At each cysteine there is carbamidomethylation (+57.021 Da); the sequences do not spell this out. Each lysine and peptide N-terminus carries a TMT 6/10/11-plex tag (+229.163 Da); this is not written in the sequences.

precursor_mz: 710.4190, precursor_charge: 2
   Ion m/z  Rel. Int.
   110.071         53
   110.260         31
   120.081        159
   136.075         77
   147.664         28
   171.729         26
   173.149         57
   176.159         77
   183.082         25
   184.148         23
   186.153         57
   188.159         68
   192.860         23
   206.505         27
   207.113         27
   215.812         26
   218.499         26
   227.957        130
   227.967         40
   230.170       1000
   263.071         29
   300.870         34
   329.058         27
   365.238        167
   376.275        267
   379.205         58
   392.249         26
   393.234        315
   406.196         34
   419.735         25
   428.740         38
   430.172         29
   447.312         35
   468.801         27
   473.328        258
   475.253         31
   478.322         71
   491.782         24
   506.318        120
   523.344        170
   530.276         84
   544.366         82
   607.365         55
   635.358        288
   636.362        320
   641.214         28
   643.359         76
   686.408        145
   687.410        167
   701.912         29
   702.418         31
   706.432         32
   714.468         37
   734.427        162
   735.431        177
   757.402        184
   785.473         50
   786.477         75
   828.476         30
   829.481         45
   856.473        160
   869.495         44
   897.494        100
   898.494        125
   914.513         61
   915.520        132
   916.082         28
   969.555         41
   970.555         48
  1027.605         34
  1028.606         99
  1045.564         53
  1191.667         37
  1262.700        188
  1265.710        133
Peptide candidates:
- YLEVYFK (confidence 99%)
Modifications: only the fixed ones
Monoisotopic mass: 1418.8215 Da
Cleavages seen: 6 of 6
Observed mass: 1418.823 Da
Assigned peaks:
m/z 120.081: immonium F
m/z 136.075: immonium Y
m/z 230.170: cleaved tag
m/z 365.238: a1
m/z 376.275: y1
m/z 393.234: b1
m/z 478.322: a2
m/z 506.318: b2
m/z 523.344: y2
m/z 607.365: a3
m/z 635.358: b3
m/z 686.408: y3
m/z 701.912: precursor-17^2
m/z 702.418: precursor-17^2 13C
m/z 706.432: a4
m/z 734.427: b4
m/z 785.473: y4
m/z 869.495: a5
m/z 897.494: b5
m/z 914.513: y5
m/z 1027.605: y6

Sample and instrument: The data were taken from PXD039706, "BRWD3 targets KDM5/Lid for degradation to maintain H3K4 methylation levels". The analysed material came from Drosophila melanogaster. Recorded for this sample: material: embryos; time: 18-24 h after egg laying; extract: anti-HA immunoprecipitation; mixed conditions: BRWD3-HA IP and Oregon-R control IP, 3 replicates each. Proteins were digested with trypsin. The peptide ions were fragmented by HCD; the mass spectrometer was Orbitrap Fusion.